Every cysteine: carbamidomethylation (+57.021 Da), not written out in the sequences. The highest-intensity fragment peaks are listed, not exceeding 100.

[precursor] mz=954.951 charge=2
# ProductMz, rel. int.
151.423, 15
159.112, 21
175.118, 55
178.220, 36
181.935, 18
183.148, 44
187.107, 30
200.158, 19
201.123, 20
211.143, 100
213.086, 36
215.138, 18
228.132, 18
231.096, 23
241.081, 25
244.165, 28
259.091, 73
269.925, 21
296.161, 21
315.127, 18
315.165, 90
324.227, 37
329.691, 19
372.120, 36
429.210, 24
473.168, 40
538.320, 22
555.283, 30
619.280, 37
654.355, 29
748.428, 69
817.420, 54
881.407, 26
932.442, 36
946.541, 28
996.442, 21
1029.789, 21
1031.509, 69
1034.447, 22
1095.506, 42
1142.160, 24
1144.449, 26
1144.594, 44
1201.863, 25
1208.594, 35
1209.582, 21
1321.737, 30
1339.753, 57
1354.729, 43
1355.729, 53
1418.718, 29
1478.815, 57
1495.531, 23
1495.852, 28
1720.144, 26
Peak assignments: y_2 +PK 244.165, y_5 +M[Oxidation]NN 619.280, y_7 +YV 881.407, y_8 +D 996.442, y_9 +V 1095.506, y_10 +I 1208.594, y_12 +PL 1418.718, b_2 +EE 259.091, y_5-64 555.283, y_6-64 654.355, y_7-64 817.420, y_8-64 932.442, y_9-64 1031.509, y_10-64 1144.594, y_12-64 1354.729, b_2-18 241.081, b_3-18 372.120, b_4-18 473.168, a_2 231.096, internal-PLI 324.227, internal-PLIVD 538.320, y_12-64 isotope 1355.729
Interpretation: EEMTPLIVDYVM[Oxidation]NNPK (prob. 99%)
Mods: oxidation on M12
Calculated monoisotopic mass: 1907.9009 Da
Explained intensity: 44%
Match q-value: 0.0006
Taxon: Flavobacterium johnsoniae
Precursor neutral mass: 1907.887 Da
Order taken from the database: M3-T4, P5-L6, Y10-V11, M12-N14, P15-K16

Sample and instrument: The origin of the sample is Flavobacterium johnsoniae UW101. Experimental condition: strain: UW101; material: soluble fraction; extract: SDS-PAGE gel bands, trypsin digest. Protein digestion was performed with trypsin. Acquisition instrument: Orbitrap Fusion Lumos.